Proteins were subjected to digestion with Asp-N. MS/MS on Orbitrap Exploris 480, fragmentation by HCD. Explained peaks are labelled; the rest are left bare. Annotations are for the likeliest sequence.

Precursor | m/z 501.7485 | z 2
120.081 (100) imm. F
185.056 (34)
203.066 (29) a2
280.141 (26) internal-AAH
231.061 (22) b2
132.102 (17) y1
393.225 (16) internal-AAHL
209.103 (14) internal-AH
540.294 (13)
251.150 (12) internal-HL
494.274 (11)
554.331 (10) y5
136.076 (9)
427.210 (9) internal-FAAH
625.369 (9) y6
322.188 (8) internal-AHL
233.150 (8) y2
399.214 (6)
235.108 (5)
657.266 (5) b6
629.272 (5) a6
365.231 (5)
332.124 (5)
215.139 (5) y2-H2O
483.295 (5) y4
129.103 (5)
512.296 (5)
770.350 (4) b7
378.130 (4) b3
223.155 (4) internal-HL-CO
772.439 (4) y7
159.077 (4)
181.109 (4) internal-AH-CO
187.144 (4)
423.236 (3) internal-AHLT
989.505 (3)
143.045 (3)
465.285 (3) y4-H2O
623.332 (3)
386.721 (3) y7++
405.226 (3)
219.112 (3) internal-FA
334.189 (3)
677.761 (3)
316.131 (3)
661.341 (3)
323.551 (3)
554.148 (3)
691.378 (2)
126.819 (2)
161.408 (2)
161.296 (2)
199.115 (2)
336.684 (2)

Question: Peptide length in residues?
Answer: Residues: 9.

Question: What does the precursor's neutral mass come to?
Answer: First m/z − 1.00728, then × 2: 1001.482 Da.

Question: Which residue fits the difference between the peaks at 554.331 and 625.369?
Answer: The residue mass of alanine (A) is 71.037, which matches the gap of 71.038.

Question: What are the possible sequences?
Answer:
1. DDFAAHLTL (99%)

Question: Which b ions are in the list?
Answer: b2, b3, b6 and b7.

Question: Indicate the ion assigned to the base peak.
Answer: The peak at m/z 120.081 is the ion imm. F, which here means the immonium ion of phenylalanine.